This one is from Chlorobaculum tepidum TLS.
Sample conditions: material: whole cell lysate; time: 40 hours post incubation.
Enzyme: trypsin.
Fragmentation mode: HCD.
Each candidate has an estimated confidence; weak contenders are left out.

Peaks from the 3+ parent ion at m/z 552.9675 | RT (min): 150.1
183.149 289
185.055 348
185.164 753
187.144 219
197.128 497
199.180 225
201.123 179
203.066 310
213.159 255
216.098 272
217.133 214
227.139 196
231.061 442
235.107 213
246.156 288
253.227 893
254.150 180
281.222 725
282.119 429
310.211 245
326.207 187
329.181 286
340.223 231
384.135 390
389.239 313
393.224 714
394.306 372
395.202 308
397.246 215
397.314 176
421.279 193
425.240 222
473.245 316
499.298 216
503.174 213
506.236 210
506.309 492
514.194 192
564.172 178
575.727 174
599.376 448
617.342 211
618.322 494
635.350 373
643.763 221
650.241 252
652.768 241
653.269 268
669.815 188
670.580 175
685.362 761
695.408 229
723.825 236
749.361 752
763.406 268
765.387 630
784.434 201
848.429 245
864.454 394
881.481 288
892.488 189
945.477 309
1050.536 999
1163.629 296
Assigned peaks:
mz,ion
185.164,a2+
213.159,b2+
282.119,internal-SGH
395.202,internal-SGHL
618.322,y5+
763.406,y13-H2O++
765.387,y6+
864.454,y7+
892.488,b8+
1050.536,y8+
1163.629,y9+
Best candidate: LVSGHLWVFSNELR (near certain, 99%)
PTMs: none; Molecular formula: C77H117N21O20; Calculated mass: 1655.8784 Da; Matched intensity: 23%; Cleavages seen: 6 of 13; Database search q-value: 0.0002; Protein match: Uncharacterized protein (CT1213, Q8KD42); Organism: Chlorobaculum tepidum; Observed mass: 1655.881 Da